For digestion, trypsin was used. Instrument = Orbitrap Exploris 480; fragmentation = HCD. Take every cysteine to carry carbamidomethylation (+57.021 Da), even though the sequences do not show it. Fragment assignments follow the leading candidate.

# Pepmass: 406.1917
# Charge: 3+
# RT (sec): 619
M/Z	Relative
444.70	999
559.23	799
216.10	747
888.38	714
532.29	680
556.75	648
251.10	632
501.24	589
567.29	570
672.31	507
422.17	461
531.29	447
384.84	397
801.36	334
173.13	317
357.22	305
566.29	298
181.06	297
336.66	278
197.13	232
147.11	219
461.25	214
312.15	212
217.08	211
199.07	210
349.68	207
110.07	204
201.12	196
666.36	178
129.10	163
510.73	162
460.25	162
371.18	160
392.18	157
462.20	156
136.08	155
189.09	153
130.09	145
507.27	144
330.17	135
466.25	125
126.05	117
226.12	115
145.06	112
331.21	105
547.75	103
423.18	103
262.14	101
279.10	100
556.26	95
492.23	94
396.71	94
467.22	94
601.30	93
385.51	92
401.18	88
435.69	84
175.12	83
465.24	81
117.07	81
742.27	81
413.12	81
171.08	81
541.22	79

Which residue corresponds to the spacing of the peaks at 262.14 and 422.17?
Gap of 160.03 observed, consistent with residue mass 160.03 for cysteine (C) with carbamidomethylation.

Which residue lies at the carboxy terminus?
K, that is, lysine.

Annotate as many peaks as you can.
110.07  H immonium
129.10  y1-H2O
130.09  y1-NH3
147.11  y1
173.13  internal LS-CO
189.09  internal SE-CO
199.07  b2-NH3
201.12  internal LS
216.10  b2
217.08  internal SE
262.14  y2
312.15  b3-NH3
330.17  internal LSE
336.66  y5^2
392.18  y6-H2O^2
401.18  y6^2
413.12  internal HCD
422.17  y3
435.69  y7-H2O^2
444.70  y7^2
467.22  internal SELH
492.23  y8-H2O^2
501.24  y8^2
541.22  y4-H2O
556.26  y9-H2O^2
556.75  y9-NH3^2
559.23  y4
672.31  y5
801.36  y6
888.38  y7

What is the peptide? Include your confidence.
SQLSELHCDK - 99%

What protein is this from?
Hemoglobin subunit delta (HBD, P02042), residues 87 to 96.

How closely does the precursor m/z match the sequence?
theoretical_mz=406.1924; error=-1.7 ppm.

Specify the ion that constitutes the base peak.
That peak, m/z 444.70, is y7^2: the last 7 residues (SELHCDK), charge 2+.